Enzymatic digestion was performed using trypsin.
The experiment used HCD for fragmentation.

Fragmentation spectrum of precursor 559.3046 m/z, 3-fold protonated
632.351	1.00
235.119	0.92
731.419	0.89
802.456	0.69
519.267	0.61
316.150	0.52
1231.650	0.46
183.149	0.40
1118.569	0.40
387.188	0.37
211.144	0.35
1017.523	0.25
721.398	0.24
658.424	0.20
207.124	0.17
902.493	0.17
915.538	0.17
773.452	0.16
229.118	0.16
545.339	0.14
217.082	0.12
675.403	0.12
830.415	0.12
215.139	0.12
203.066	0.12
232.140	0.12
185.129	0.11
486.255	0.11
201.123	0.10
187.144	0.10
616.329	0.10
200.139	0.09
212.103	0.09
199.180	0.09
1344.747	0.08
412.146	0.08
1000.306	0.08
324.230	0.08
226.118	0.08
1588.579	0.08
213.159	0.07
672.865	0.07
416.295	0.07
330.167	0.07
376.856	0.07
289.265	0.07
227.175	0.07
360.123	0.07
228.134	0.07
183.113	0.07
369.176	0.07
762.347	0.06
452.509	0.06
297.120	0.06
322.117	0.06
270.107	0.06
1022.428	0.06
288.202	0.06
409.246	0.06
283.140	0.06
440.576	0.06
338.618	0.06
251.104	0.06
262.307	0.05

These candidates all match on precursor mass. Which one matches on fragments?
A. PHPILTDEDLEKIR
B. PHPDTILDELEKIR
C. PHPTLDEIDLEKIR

Pick A, PHPILTDEDLEKIR. The number of matched b and y ions is 14 for A, 9 for B and 9 for C.

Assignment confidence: 99%
Assignments: y2 288.202, y3 416.295, y4 545.339, y5 658.424, y6 773.452, y7 902.493, y8 1017.523, y9 1118.569, y10 1231.650, y10 2+ 616.329, y11 1344.747, y11 2+ 672.865, y12 2+ 721.398, b2 235.119, y3-NH3 2+ 200.139, a2 207.124, PIL internal 324.230, LTD internal 330.167, DLEK internal 486.255